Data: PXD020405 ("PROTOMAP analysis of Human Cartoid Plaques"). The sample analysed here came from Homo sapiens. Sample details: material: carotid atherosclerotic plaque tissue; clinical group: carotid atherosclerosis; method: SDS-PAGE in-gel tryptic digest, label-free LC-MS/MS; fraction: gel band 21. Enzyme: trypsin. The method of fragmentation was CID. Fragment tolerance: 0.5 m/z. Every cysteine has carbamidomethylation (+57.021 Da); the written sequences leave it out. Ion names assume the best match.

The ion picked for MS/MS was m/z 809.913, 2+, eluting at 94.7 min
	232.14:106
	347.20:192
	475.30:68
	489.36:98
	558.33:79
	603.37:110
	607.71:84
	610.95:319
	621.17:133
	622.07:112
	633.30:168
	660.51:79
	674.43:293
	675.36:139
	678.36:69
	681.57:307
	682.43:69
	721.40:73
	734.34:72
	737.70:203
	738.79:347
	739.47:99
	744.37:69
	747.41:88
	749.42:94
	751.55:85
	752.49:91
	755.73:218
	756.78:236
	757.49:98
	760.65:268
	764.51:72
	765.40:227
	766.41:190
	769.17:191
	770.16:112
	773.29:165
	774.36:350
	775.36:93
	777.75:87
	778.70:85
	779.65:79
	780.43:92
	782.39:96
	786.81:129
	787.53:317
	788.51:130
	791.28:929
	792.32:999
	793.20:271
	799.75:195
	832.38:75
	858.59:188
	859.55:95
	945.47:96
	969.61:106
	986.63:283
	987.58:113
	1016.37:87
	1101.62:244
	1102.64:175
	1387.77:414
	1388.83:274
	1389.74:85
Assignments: 232.14 is y2 +GR, 347.20 is y3 +N(+0.98), 475.30 is y4 +K, 603.37 is y5 +Q, 674.43 is y6 +A, 787.53 is y7 +L, 858.59 is y8 +A, 986.63 is y9 +Q, 1101.62 is y10 +D, 681.57 is y12²⁺ +FI, 738.79 is y13²⁺ +D, 774.36 is y14²⁺ +A, 633.30 is b6, 832.38 is b8 +QA, 945.47 is b9 +L, 1387.77 is b13, 969.61 is y9-NH3, 744.37 is b7-NH3, 675.36 is y6+i, 788.51 is y7+i, 859.55 is y8+i, 987.58 is y9+i, 1102.64 is y10+i, 1388.83 is b13+i
Call: AADFIDQALAQKN(+0.98)GR
Confidence: 99%
Competing matches: none found
Mods: deamidation on N13
Intensity explained: 40%
From protein: Dual specificity protein phosphatase 3 (DUSP3, P51452)
Location: 105-119
Species: Homo sapiens
Order not shown by the fragments: F4-I5, G14-R15